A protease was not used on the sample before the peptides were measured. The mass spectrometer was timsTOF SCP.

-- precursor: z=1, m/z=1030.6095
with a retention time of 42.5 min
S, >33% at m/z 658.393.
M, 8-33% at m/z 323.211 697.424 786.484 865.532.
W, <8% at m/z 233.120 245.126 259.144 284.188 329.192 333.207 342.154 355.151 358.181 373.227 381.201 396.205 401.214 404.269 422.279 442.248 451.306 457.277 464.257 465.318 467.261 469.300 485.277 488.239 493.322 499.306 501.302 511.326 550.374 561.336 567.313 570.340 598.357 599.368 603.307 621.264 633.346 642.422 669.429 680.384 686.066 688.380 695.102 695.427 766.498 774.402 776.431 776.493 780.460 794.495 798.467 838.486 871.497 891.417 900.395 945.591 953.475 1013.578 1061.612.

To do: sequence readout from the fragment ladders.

In neutral form, the 1+ precursor at m/z 1030.6095 has a mass of 1029.602 Da.

y ladder, read from the C-terminal end, beginning with water plus a proton (19.018):
y? 561.336: +542.318 = residues not identified by this step
y? 658.393: +97.057 = P
y? 786.484: +128.091 = K
MH+ exceeds the last y ion by 244.13, corresponding to maybe F + P, or L/I + M; order not shown

b series, read from the N-terminus, starting from a proton (1.007):
b2 245.126: +244.119 = maybe F + P, or L/I + M; order not shown
b3 373.227: +128.101 = K
b5 567.313: +194.086 = maybe G + H, or P + P; order not shown
b6 695.427: +128.114 = K
b7 794.495: +99.068 = V
b8 865.532: +71.037 = A
Last b ion to whole peptide (MH+, less water): 147.07 = F

Joining the ladders at b 567.313 and y 561.336: 97.03 = P

The steps fix [244.119 Da]KPPKVAF, where a mass stands for residues that they leave open.

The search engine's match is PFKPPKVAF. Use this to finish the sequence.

PF weighs 244.121, for the gap of 244.119.
The whole peptide comes to 1029.601 Da, against 1029.602 measured.

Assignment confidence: 0.99
Peak annotations: 561.34 y5; 658.39 y6; 786.48 y7; 245.13 b2; 373.23 b3; 567.31 b5; 695.43 b6; 794.50 b7; 865.53 b8; 776.49 b7-H2O; 766.50 a7; 1013.58 parent-NH3; 323.21 KPP internal; 422.28 PPKV internal; 451.31 KPPK internal